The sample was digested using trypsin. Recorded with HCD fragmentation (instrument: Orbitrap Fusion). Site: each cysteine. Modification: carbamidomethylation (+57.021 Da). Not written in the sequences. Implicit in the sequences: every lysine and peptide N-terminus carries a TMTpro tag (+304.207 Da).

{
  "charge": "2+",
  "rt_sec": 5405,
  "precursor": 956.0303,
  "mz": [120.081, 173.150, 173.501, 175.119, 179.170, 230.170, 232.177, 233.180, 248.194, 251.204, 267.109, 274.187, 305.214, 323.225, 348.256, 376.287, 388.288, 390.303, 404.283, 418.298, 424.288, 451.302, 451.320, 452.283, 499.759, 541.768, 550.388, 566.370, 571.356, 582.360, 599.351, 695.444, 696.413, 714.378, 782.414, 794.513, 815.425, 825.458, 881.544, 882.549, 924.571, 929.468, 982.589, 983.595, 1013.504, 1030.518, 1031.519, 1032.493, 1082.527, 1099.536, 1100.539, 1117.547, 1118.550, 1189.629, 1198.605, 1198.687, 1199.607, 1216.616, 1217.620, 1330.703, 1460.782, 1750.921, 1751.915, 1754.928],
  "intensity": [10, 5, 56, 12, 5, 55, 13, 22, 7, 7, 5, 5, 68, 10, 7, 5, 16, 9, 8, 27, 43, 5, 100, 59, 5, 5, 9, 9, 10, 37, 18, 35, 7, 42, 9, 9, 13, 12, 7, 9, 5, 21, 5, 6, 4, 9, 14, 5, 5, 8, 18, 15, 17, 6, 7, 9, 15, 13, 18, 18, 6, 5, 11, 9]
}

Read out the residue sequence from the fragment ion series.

Precursor: m/z 956.0303; charge: 2+; neutral mass: 1910.046 Da.

y ladder (C-terminus first), start = water + proton (19.018):
y1 451.320: +432.302 = K(+304.21)
y2 582.360: +131.040 = M
y3 695.444: +113.084 = L/I
y4 794.513: +99.069 = V
y5 881.544: +87.031 = S
y6 982.589: +101.045 = T
From the last y ion to the intact peptide (MH+): 928.46 = a gap, left open

Start at 1.007 (a proton) and follow the b series from the N-terminus:
b1 452.283: +451.276 = F with the terminal +304.21
b2 599.351: +147.068 = F
b3 714.378: +115.027 = D
b4 815.425: +101.047 = T
b5 929.468: +114.043 = N
b6 1030.518: +101.050 = T
b7 1117.547: +87.029 = S
b8 1216.616: +99.069 = V
Final b -> MH+ less water: 676.43 = a gap, left open

The peptide FFDTNTSVLMK is the match, with a theoretical mass of 1910.047 Da. Caveat: nothing in these steps tells L from I.

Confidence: confident
Annotation: y(1) (451.320), cleaved tag (305.214), b(1) (452.283), a(1) (424.288), b(3) (714.378), y(2) (582.360), y(3) (695.444), b(5) (929.468), b(8) isotope (1217.620), b(2) (599.351), b(7) isotope (1118.550), b(7) (1117.547), b(4) (815.425), b(8) (1216.616), a(2) (571.356), F immonium (120.081), y(4) (794.513), b(6) (1030.518), b(7)-H2O (1099.536), b(8)-H2O (1198.605), y(5) (881.544), y(6) (982.589)